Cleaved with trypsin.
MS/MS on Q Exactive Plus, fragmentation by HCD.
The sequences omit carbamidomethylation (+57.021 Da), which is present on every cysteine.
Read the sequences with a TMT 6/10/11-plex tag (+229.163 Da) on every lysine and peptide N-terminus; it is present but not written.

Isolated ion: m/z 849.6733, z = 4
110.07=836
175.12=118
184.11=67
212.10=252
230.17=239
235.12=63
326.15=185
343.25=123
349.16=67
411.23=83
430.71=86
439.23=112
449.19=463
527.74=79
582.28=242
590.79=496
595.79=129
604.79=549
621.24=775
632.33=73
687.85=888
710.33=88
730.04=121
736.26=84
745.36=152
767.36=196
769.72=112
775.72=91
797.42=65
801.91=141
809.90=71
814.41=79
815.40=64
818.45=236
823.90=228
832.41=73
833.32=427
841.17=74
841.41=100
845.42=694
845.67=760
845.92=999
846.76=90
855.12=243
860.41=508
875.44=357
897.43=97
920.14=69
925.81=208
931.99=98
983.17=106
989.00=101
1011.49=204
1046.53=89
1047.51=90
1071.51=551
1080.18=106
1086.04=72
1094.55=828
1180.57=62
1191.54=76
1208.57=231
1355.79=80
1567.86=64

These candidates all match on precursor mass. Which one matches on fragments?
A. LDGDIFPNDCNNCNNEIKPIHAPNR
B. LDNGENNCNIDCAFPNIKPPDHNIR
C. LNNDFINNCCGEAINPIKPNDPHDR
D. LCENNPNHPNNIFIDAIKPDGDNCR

Option D.

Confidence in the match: very strong, 99%
Annotation:
ion	m/z
imm H	110.07
y1	175.12
internal NP-28	184.11
internal NP	212.10
tag ion	230.17
internal HP	235.12
internal NNP	326.15
b1	343.25
internal PNH	349.16
internal PNNI	439.23
y3	449.19
y8^2	595.79
b8^2	604.79
y5	621.24
b3	632.33
y10^2	687.85
b10^2	710.33
y17^3	730.04
y6	736.26
y11^2	745.36
b11^2	767.36
y18^3	775.72
y12^2	801.91
b12^2	823.90
y7	833.32
precursor-17^4	845.42
precursor-17^4 13C	845.67
precursor-17^4 13C2	845.92
b18^3	855.12
b5	860.41
y13^2	875.44
b13^2	897.43
b20^3	925.81
y14^2	931.99
b22^3	983.17
y15^2	989.00
b15^2	1011.49
b7	1071.51
y17-17^2	1086.04
y17^2	1094.55
a8	1180.57
b8-17	1191.54
b8	1208.57